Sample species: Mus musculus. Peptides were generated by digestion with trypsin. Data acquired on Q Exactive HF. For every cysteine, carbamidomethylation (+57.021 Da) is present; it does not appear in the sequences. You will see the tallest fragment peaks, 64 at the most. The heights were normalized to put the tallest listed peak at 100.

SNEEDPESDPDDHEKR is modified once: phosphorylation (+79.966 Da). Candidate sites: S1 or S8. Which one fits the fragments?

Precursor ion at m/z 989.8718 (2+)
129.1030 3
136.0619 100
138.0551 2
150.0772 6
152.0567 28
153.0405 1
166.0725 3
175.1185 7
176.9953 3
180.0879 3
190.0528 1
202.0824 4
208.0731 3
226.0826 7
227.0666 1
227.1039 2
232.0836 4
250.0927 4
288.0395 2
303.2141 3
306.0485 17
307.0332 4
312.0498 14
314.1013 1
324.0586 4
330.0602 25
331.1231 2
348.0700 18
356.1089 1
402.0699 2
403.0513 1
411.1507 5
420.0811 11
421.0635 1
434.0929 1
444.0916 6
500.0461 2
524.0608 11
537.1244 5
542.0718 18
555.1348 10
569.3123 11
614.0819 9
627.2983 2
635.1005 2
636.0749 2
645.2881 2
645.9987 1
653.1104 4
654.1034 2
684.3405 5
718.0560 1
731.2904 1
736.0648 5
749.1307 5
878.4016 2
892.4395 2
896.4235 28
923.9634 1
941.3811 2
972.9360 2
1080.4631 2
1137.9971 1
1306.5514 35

A modification at S8 accounts for b2 at 202.0824 and b3 at 331.1231, whereas one at S1 does not. The modification resides on S8; written in full, SNEEDPES(+79.97)DPDDHEKR.

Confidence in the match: 99%
Fragment annotation: 1306.5514 y11-98 | 896.4235 y7 | 569.3123 y4 | 175.1185 y1 | 684.3405 y5 | 202.0824 b2 | 303.2141 y2 | 1080.4631 y9-98 | 878.4016 y7-18 | 331.1231 b3 | 314.1013 b3-17